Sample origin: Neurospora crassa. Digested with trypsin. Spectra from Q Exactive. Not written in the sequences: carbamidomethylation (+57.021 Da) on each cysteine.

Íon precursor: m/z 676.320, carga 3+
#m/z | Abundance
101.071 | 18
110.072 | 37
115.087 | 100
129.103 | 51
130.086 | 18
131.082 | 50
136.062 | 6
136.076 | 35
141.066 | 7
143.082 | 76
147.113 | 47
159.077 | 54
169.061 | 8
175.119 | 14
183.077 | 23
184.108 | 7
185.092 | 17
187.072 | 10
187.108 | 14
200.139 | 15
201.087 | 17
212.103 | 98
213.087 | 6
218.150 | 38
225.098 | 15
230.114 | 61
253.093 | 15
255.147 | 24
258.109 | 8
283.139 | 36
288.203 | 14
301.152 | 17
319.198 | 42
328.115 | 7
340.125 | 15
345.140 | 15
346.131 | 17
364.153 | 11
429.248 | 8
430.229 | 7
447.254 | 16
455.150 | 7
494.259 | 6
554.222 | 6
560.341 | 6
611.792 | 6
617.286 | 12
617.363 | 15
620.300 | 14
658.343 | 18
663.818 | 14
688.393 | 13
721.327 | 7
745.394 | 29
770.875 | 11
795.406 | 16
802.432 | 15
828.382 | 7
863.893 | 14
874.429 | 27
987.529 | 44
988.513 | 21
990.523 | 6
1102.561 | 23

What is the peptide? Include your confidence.
AASAADVDSHDGQNAGLQTAK (confidence 99%)

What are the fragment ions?
imm Q: 101.071
imm H: 110.072
a(2): 115.087
y(1)-H2O: 129.103
y(1)-NH3: 130.086
int. AS-CO: 131.082
int. AS-H2O: 141.066
b(2): 143.082
y(1): 147.113
int. AS: 159.077
int. AD: 187.072
y(2)-H2O: 200.139
b(3)-H2O: 212.103
y(2): 218.150
int. SH: 225.098
b(3): 230.114
int. HD: 253.093
int. AAD: 258.109
b(4)-H2O: 283.139
b(4): 301.152
y(3): 319.198
int. DSH: 340.125
int. SAAD: 345.140
y(4)-H2O: 429.248
y(4)-NH3: 430.229
y(4): 447.254
int. DSHD: 455.150
y(10)++: 494.259
y(5): 560.341
y(12)-NH3++: 611.792
y(6): 617.363
y(12)++: 620.300
y(13)++: 663.818
y(7): 688.393
y(14)++: 721.327
y(15)++: 770.875
y(8): 802.432
y(16)++: 828.382
y(17)++: 863.893
y(10): 987.529
y(11): 1102.561

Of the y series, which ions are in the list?
y1, y2, y3, y4, y5, y6, y7, y8, y10, y11, y12, y13, y14, y15, y16 and y17.

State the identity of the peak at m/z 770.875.
Peak m/z 770.875 -> y(15)++: the last 15 residues (VDSHDGQNAGLQTAK), charge 2+.